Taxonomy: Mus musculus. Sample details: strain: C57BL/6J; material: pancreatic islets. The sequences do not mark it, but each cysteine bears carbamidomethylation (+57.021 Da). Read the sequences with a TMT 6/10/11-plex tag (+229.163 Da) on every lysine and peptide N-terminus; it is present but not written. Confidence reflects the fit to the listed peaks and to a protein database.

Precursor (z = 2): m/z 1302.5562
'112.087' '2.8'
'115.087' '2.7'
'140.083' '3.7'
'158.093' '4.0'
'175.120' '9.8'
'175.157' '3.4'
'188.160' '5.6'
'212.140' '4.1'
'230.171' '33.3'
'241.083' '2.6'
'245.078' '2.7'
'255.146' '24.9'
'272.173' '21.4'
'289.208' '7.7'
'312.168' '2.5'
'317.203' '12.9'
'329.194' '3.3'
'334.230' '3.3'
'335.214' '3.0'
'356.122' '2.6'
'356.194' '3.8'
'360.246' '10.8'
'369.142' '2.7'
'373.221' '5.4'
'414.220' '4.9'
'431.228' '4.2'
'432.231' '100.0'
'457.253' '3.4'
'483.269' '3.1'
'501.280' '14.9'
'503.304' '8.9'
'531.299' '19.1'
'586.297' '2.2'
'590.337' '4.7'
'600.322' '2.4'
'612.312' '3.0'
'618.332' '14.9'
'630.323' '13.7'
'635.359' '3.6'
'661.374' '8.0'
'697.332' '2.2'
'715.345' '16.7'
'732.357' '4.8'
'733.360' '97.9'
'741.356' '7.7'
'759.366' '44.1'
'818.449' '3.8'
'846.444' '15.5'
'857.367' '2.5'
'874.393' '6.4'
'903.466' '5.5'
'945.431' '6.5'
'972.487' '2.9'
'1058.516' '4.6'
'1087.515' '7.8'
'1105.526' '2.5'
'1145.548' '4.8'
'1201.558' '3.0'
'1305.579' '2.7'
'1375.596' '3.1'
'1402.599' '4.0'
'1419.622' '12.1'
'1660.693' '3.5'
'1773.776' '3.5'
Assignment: SDVSDIGS(+79.97)DNCSLADEEQTPR
Certainty: secure
Molecular formula: C97[13C]4H164N28[15N]O47PS; Mass error: +3.1 ppm; Taxon: Mus musculus; Observed mass: 2603.098 Da; Order not shown by the fragments: S8-D9
Marked peaks: 112.087 (immonium R-17) | 158.093 (y1-17) | 175.120 (y1) | 230.171 (intact tag) | 245.078 (int(DE)) | 255.146 (y2-17) | 272.173 (y2) | 289.208 (a1) | 317.203 (b1) | 356.194 (y3-17) | 373.221 (y3) | 414.220 (b2-18) | 432.231 (b2) | 483.269 (y4-18) | 501.280 (y4) | 503.304 (a3) | 531.299 (b3) | 590.337 (a4) | 600.322 (b4-18) | 612.312 (y5-18) | 618.332 (b4) | 630.323 (y5) | 715.345 (b5-18) | 733.360 (b5) | 741.356 (y6-18) | 759.366 (y6) | 818.449 (a6) | 846.444 (b6) | 857.367 (y7-17) | 874.393 (y7) | 903.466 (b7) | 945.431 (y8) | 972.487 (b8-98) | 1058.516 (y9) | 1087.515 (b9-98) | 1145.548 (y10) | 1201.558 (b10-98) | 1305.579 (y11) | 1402.599 (y12-17) | 1419.622 (y12) | 1660.693 (y15-98) | 1773.776 (y16-98)